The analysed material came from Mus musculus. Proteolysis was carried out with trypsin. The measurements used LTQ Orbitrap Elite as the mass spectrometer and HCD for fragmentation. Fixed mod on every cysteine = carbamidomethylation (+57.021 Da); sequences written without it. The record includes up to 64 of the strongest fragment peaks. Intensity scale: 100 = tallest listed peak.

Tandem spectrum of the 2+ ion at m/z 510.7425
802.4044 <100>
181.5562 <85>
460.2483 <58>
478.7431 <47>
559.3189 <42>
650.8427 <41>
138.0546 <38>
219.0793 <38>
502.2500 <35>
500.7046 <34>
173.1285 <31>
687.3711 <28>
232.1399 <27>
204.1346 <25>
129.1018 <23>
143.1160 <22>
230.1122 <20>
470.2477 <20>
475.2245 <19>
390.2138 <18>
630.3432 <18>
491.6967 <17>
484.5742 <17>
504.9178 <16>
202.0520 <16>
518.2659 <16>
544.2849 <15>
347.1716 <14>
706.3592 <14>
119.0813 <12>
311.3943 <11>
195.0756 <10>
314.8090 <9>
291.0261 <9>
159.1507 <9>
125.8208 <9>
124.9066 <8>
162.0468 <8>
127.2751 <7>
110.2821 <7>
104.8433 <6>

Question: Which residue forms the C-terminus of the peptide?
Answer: Arginine (R).

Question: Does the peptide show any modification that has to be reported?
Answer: Yes, as follows: oxidation on M2.

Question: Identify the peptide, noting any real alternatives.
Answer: AM[+15.9949]DGAVLDGR
P(correct): 0.99

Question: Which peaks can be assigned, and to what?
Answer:
  232.14 y2 +GR
  347.17 y3 +D
  460.25 y4 +L
  559.32 y5 +V
  687.37 y7 +GA
  802.40 y8 +D
  475.22 y9^2+ +M[+15.9949]
  219.08 b2 +AM[+15.9949]
  478.74 prec-CH4SO^2+

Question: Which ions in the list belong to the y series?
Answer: y2, y3, y4, y5, y7, y8 and y9.